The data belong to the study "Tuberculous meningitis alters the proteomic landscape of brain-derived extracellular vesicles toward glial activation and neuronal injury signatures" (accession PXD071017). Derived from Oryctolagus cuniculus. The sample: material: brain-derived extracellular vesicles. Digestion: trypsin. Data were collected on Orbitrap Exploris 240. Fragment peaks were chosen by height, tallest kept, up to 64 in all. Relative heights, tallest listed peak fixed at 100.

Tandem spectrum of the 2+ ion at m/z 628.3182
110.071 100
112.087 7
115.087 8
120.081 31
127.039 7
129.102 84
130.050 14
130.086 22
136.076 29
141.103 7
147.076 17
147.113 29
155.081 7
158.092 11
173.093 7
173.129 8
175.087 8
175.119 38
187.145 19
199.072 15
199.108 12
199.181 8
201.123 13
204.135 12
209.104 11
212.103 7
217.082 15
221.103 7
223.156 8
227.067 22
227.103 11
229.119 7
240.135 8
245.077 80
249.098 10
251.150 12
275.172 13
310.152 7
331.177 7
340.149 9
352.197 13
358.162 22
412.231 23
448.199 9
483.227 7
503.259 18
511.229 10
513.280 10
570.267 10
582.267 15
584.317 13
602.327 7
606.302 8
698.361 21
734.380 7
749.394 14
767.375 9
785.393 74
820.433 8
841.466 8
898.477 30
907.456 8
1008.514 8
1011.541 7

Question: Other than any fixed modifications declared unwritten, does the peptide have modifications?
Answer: No, none to report.

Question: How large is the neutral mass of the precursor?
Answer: Computed: 1254.622 Da. Method: (m/z − 1.00728) × 2.

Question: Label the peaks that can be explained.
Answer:
H immonium	110.07
y1-H2O	129.10
y1-NH3	130.09
y1	147.11
AT-H2O internal	155.08
AT internal	173.09
LS-CO internal	173.13
LS internal	201.12
y2	204.14
HA internal	209.10
a2	217.08
b2-H2O	227.07
DL internal	229.12
b2	245.08
y3	275.17
ATH internal	310.15
b3-H2O	340.15
b3	358.16
y4	412.23
y5	513.28
y6	584.32
y7	698.36
y8-H2O	767.38
y8	785.39
y9	898.48

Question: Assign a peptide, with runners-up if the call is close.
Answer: EDLLSNATHAGK
Probability: 99%

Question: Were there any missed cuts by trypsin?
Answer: No missed cleavages.

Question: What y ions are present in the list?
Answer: y1, y2, y3, y4, y5, y6, y7, y8 and y9.